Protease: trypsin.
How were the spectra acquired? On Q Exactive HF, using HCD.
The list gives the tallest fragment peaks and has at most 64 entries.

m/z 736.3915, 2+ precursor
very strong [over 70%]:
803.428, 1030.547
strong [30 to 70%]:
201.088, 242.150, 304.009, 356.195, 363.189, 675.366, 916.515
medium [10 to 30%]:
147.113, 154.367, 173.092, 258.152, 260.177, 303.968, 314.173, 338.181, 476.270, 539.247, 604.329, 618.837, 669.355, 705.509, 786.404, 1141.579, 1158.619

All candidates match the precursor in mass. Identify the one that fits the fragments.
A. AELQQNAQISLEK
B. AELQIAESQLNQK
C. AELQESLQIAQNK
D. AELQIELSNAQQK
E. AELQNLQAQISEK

Choice E, AELQNLQAQISEK.

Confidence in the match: 99%
Annotation: 1030.547 is y9; 803.428 is y7; 201.088 is b2; 363.189 is y3; 675.366 is y6; 916.515 is y8; 242.150 is internal LQ; 356.195 is internal LQN; 669.355 is b6; 314.173 is b3; 786.404 is y7-NH3; 604.329 is y5; 539.247 is b5-NH3; 1141.579 is y10-NH3; 476.270 is y4; 1158.619 is y10; 173.092 is a2; 147.113 is y1; 338.181 is y6++